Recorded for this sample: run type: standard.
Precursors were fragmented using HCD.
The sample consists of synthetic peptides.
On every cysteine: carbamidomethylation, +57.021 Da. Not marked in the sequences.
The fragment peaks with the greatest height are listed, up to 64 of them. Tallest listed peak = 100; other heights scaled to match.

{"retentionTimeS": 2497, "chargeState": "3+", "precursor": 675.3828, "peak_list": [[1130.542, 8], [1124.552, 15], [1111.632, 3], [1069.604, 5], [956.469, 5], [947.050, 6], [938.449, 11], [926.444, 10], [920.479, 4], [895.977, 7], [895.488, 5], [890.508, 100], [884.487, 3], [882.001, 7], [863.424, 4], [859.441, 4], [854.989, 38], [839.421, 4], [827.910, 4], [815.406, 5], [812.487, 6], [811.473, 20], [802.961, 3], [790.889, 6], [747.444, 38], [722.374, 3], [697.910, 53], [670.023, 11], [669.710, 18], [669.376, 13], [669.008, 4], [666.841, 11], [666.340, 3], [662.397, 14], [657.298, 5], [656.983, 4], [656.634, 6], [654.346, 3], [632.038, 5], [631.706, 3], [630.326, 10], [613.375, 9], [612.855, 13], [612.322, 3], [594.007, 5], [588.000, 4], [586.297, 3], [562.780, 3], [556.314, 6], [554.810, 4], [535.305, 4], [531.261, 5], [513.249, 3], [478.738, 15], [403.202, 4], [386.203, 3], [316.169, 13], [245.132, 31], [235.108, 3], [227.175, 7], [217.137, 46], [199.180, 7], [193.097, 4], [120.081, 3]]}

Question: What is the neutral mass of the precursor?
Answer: 2023.127 Da, obtained as 3 × (m/z − 1.00728).

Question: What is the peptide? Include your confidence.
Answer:
#1 MIASQVAVINLAAEPKVNR, 99%

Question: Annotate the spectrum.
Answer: 890.508 [y17++], 697.910 [y13++], 217.137 [a2], 747.444 [y14++], 854.989 [y16++], 245.132 [b2], 811.473 [y15++], 669.710 [prec-NH3+++], 662.397 [y12++], 316.169 [b3], 669.376 [prec-H2O+++], 612.855 [y11++], 630.326 [b6], 613.375 [y5], 882.001 [y17-NH3++], 556.314 [y10++], 947.050 [y18++], 531.261 [b5], 594.007 [y17+++], 632.038 [y18+++ iso1], 403.202 [b4], 612.322 [b6-H2O], 386.203 [ASQV internal], 884.487 [y8], 513.249 [b5-H2O], 1111.632 [y10], 802.961 [y15-NH3++], 631.706 [y18+++]